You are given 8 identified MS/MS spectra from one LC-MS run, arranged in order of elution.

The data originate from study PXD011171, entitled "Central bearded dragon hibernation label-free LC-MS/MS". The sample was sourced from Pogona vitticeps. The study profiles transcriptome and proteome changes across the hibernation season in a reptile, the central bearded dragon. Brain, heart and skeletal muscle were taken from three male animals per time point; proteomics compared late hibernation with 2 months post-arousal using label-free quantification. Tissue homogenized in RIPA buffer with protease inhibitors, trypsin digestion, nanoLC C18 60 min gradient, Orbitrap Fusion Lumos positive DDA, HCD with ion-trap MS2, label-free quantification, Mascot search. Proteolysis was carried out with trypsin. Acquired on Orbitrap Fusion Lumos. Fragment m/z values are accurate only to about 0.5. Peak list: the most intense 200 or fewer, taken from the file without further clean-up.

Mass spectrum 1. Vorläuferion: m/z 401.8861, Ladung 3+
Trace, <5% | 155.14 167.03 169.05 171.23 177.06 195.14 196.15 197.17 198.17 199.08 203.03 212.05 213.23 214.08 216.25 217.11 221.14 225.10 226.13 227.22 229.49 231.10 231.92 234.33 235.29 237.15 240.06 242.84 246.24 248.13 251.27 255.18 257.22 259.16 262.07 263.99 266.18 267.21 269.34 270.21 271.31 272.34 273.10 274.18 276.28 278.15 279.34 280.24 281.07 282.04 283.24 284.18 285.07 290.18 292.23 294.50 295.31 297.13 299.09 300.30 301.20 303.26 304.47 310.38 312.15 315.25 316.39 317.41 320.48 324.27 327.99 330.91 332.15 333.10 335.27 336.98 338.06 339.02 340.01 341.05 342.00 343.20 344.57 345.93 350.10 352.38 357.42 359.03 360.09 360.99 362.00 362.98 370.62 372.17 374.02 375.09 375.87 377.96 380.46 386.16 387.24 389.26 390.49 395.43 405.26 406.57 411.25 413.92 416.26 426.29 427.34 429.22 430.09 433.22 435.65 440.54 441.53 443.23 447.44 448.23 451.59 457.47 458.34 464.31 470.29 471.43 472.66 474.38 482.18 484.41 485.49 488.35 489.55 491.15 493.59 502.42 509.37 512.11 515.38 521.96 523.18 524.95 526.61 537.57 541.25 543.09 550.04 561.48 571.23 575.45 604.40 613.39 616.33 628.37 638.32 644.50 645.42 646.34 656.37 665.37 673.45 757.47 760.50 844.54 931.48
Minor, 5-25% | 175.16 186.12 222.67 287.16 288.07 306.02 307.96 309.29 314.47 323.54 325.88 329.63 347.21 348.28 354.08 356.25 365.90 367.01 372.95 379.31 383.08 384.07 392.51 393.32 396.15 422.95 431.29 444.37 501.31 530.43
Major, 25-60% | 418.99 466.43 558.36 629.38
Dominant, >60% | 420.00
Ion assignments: 175.16 is y1 | 222.67 is y4++ | 255.18 is b3-H2O | 276.28 is y2 | 288.07 is b6++ | 347.21 is y3 | 372.95 is y12+++ | 379.31 is y8++ | 396.15 is precursor-H2O+++ | 426.29 is y4-H2O | 444.37 is y4 | 466.43 is y10++ | 501.31 is y5 | 502.42 is y5 13C | 530.43 is y11++ | 558.36 is y6 | 575.45 is b6 | 629.38 is y7 | 646.34 is b7 | 757.47 is y8
What it could be:
  SGKSSKAGGPATR, probability 0.99
Explained intensity: 28%

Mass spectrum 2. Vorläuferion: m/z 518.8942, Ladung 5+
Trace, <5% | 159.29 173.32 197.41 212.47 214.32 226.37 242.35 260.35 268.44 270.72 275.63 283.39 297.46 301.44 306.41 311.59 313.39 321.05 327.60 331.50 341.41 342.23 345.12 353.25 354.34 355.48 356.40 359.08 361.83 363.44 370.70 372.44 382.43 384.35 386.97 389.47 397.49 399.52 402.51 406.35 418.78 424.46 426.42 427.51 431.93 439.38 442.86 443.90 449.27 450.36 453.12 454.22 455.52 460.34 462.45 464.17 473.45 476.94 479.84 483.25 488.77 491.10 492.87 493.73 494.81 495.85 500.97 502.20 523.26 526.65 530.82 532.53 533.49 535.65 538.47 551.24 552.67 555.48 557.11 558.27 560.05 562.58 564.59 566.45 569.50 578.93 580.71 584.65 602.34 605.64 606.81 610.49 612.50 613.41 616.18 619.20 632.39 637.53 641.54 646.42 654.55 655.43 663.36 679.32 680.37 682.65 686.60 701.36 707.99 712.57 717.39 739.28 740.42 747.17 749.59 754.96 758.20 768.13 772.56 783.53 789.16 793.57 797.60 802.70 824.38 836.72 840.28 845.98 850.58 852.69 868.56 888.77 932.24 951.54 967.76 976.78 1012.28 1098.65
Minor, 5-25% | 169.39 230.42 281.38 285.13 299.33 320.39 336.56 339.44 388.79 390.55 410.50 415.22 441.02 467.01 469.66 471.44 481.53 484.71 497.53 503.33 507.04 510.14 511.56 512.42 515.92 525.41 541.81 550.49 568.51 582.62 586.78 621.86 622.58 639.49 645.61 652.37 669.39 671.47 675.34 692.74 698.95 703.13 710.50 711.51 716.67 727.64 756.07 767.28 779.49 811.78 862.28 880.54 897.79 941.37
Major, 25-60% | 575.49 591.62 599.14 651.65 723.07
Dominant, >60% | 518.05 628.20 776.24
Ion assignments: 230.42 is b2 | 299.33 is a3 | 336.56 is y6++ | 426.42 is b4 | 427.51 is b4 13C | 497.53 is b5 | 541.81 is y16+++ | 550.49 is b6-H2O | 568.51 is b6 | 575.49 is y17+++ | 599.14 is y18+++ | 639.49 is b7 | 651.65 is y20+++ | 671.47 is y6 | 675.34 is y21+++ | 698.95 is y22+++ | 710.50 is b8 | 711.51 is b8 13C | 727.64 is y14++ | 772.56 is y7 | 776.24 is y15++ | 797.60 is b9 | 811.78 is y16++ | 862.28 is y17++ | 868.56 is b10 | 941.37 is y19++
What it could be:
  TKPVAAAASATAPAKRPASATPGQNKK, probability 0.99
Explained intensity: 35%

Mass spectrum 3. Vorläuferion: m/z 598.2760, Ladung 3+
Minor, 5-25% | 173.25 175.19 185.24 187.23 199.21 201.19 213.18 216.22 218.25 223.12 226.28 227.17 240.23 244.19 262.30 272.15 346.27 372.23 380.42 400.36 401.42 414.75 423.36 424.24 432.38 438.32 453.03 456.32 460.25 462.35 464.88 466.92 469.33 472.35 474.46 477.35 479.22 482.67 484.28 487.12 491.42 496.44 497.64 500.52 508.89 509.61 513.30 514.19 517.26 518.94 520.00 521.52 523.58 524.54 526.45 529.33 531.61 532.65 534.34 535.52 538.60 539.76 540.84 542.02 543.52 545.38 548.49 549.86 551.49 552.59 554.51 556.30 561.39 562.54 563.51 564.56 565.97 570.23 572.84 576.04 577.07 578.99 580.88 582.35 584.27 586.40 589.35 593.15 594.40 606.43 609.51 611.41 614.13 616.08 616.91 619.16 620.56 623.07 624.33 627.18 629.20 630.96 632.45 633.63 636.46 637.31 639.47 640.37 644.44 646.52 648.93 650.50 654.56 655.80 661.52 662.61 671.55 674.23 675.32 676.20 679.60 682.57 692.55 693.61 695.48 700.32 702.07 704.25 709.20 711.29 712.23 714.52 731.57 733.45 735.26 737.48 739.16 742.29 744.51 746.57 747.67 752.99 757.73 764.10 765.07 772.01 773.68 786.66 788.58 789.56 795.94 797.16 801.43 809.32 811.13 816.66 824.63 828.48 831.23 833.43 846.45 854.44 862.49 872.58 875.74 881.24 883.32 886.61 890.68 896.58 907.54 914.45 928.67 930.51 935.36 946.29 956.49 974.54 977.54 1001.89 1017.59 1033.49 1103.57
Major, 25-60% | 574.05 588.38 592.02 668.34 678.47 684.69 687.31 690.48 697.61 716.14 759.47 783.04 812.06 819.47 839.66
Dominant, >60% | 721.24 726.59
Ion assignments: 218.25 is y2 | 346.27 is y3 | 474.46 is y8++ | 561.39 is y5 | 644.44 is b5 | 690.48 is y6 | 759.47 is b6 | 788.58 is b13++ | 819.47 is y7 | 846.45 is b7 | 974.54 is b8 | 1103.57 is b9
What it could be:
  MRLNEDSQEETNQKA, probability 0.99
Explained intensity: 9%

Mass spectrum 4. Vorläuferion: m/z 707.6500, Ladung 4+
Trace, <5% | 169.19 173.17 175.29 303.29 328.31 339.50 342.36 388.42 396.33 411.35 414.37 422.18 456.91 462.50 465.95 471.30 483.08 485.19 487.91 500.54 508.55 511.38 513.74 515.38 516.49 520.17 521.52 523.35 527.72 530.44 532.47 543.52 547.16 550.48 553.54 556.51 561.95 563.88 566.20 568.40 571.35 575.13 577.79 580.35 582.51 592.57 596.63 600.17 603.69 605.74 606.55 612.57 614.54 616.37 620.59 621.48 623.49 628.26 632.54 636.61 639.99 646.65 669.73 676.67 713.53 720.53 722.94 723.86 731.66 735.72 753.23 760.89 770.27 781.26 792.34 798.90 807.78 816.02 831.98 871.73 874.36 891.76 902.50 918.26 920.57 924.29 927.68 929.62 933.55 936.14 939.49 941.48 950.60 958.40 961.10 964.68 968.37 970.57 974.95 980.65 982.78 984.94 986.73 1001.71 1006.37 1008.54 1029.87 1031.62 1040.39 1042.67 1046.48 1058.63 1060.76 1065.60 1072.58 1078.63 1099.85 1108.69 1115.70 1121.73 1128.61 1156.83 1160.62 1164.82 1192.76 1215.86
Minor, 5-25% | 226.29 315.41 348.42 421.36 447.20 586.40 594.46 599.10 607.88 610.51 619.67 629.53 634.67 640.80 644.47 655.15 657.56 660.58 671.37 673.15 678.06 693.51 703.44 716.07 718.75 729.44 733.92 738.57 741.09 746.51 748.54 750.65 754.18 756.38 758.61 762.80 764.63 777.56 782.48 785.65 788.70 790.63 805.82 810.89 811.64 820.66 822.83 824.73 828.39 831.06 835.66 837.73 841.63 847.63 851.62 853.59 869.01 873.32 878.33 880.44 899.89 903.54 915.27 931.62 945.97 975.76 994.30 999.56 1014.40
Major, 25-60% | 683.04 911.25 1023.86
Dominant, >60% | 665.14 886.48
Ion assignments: 173.17 is b2 | 586.40 is b6 | 610.51 is b18+++ | 629.53 is y5 | 683.04 is y19+++ | 703.44 is precursor-H2O++++ | 741.09 is y14++ | 782.48 is b8 | 841.63 is y7 | 851.62 is a9 | 853.59 is y16-H2O++ or y24+++ | 911.25 is y17++ | 915.27 is b18++ | 999.56 is y9 | 1023.86 is y19++
What it could be:
  TAPKTSPVPKPSRPPTSVSAPDLKNVR, probability 0.99
Explained intensity: 21%

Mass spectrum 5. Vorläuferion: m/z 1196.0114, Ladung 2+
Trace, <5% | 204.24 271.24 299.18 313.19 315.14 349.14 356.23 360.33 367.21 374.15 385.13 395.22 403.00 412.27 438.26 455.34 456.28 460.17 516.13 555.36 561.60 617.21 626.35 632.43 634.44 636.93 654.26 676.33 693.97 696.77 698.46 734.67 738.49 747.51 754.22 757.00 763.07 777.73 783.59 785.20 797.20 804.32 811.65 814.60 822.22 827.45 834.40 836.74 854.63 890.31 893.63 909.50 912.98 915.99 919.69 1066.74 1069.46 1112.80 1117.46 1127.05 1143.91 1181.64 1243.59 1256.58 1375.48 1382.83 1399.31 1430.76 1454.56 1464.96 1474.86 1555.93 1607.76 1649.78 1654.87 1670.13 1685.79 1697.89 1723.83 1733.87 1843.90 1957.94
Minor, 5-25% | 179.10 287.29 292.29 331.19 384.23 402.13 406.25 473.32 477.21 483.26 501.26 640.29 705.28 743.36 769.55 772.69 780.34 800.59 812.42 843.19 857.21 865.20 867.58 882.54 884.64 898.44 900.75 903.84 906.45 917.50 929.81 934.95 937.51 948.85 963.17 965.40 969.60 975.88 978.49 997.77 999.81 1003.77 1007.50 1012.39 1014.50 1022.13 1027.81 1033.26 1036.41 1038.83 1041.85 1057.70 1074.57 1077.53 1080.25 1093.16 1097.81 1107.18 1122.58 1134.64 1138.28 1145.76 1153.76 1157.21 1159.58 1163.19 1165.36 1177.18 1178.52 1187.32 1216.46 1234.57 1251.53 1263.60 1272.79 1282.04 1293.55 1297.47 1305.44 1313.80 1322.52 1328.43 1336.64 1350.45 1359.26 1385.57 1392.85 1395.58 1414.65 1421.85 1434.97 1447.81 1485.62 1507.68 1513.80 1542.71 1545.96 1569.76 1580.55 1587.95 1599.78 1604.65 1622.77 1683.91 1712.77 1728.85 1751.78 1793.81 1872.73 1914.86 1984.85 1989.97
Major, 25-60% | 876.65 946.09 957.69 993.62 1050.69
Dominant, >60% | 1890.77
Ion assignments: 179.10 is y1 | 292.29 is y2 | 313.19 is b4-H2O | 349.14 is y3 | 374.15 is a5 | 384.23 is b5-H2O | 385.13 is b5-H2O 13C | 402.13 is b5 | 403.00 is b5 13C | 406.25 is y4 | 473.32 is a6 | 477.21 is y5 | 483.26 is b6-H2O | 501.26 is b6 | 640.29 is y6 | 876.65 is b17++ | 898.44 is b10 | 946.09 is y17++ | 993.62 is b19++ | 997.77 is b11 | 1022.13 is b20++ or y19-H2O++ | 1050.69 is b21++ | 1107.18 is b22++ | 1134.64 is b12 | 1187.32 is precursor-H2O++ | 1263.60 is b13 | 1392.85 is b14 | 1507.68 is b15 | 1604.65 is b16-H2O | 1622.77 is b16 | 1649.78 is y14 | 1733.87 is b17-H2O | 1751.78 is b17 | 1793.81 is y16 | 1890.77 is y17 | 1914.86 is b18 | 1989.97 is y18
What it could be:
  ADGSAVPGSRVHEEDDEYAGGLC[Carbamidomethyl], probability 0.99
Explained intensity: 35%

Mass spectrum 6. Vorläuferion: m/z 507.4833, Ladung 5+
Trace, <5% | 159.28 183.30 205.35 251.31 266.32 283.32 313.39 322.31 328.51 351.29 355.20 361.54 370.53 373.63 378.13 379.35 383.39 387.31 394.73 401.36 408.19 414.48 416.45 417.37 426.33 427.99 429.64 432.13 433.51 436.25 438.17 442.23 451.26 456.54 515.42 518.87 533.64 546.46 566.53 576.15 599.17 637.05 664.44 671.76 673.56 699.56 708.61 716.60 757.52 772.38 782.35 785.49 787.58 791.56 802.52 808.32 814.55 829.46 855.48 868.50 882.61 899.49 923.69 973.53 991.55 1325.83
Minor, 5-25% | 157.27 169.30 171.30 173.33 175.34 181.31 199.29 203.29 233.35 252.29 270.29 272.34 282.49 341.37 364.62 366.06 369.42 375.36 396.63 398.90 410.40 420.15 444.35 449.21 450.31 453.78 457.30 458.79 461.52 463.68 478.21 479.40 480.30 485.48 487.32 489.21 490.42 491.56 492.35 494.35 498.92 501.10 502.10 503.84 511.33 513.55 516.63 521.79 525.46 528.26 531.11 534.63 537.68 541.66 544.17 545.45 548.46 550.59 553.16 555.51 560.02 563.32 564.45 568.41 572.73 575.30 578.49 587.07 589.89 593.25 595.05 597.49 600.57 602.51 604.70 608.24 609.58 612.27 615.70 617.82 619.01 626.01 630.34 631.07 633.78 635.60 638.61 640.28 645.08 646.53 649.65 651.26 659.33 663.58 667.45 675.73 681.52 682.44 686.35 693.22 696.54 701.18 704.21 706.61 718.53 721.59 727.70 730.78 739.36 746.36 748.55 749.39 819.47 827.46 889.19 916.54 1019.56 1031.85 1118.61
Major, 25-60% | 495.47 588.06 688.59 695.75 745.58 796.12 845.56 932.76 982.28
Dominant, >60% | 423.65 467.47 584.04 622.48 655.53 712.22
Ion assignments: 175.34 is y1 or a2 | 203.29 is b2 | 322.31 is y2 | 401.36 is b4 | 423.65 is y7++ | 450.31 is y3 | 545.45 is y4-H2O | 563.32 is y4 | 622.48 is y16+++ | 655.53 is b13++ | 663.58 is y11++ | 712.22 is y19+++ | 727.70 is y12++ | 745.58 is y20+++ | 748.55 is y6 | 749.39 is y6 13C | 757.52 is b8 | 796.12 is y13++ | 845.56 is y7 or y14++ | 889.19 is y15++ | 932.76 is y16++ | 982.28 is y17++ | 1325.83 is y11
What it could be:
  TTPTAVVSSVHKTELHPGKLQFR, probability 0.99
Explained intensity: 29%

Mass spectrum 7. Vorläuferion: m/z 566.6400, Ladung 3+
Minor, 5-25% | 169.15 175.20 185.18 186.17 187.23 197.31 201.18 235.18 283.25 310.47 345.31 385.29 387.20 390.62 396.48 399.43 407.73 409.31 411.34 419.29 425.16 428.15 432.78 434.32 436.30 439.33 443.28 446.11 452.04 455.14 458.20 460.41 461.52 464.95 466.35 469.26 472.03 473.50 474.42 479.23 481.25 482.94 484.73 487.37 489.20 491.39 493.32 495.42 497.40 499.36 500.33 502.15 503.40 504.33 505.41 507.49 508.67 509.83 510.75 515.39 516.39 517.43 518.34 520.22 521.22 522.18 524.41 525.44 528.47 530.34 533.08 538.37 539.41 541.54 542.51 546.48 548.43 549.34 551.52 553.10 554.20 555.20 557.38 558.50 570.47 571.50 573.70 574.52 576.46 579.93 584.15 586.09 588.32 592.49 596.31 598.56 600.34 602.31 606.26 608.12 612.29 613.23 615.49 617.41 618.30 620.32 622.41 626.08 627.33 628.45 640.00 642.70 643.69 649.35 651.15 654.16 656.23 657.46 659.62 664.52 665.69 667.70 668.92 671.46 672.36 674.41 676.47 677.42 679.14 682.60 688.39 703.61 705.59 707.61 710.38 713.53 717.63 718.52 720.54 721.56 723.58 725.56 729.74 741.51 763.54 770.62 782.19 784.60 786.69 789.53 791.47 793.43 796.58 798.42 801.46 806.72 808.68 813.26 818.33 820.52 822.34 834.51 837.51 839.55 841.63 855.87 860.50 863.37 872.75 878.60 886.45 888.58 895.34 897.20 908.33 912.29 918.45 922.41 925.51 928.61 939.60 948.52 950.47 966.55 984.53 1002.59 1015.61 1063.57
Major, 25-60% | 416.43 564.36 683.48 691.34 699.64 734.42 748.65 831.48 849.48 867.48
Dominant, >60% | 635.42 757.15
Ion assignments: 169.15 is b2-NH3 | 186.17 is b2 | 416.43 is y7++ | 419.29 is y3-NH3 | 434.32 is b8++ | 436.30 is y3 | 482.94 is b9++ | 564.36 is y4 | 617.41 is y5-H2O | 618.30 is y5-H2O 13C | 635.42 is y5 | 683.48 is b6 | 699.64 is y12++ | 705.59 is b13++ | 734.42 is y6 | 757.15 is y13++ | 831.48 is y7 | 867.48 is b8 | 918.45 is y8 | 1015.61 is y9 | 1063.57 is b10
What it could be:
  GQDIRIPSPVAQFRN, probability 0.99
Explained intensity: 24%

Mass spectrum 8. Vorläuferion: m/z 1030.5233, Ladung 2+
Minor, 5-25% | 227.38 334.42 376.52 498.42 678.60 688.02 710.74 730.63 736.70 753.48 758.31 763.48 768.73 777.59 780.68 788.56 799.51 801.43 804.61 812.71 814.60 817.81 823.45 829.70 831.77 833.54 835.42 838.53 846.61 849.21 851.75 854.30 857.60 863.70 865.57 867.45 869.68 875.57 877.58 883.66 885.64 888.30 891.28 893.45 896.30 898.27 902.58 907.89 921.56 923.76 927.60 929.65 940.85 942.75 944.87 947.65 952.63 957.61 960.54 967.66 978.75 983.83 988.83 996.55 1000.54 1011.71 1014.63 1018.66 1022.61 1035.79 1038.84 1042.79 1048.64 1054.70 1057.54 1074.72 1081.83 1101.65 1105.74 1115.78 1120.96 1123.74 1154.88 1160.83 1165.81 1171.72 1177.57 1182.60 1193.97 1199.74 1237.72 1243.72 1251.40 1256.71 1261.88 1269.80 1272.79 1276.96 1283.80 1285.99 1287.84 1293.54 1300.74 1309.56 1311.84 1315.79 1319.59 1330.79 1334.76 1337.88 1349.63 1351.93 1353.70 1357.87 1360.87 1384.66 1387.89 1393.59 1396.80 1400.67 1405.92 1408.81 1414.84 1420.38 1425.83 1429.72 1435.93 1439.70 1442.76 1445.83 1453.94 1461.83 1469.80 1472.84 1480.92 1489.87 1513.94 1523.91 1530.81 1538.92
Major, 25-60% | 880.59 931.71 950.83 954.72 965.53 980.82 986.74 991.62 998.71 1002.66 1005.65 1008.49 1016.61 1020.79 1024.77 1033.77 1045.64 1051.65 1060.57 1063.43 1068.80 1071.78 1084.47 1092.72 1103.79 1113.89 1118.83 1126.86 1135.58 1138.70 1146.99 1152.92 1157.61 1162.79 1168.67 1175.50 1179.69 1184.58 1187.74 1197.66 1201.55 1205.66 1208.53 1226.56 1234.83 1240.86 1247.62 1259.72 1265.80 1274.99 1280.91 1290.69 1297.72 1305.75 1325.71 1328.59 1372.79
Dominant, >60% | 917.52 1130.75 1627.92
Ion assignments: 801.43 is b8 | 823.45 is y6 | 1033.77 is y8 | 1130.75 is y9 | 1237.72 is b12 | 1259.72 is y10 | 1372.79 is y11 | 1461.83 is b14-H2O | 1530.81 is y13 | 1627.92 is y14
What it could be:
  SMDVPGTLEPPLLEDYKR, probability 0.90
Explained intensity: 8%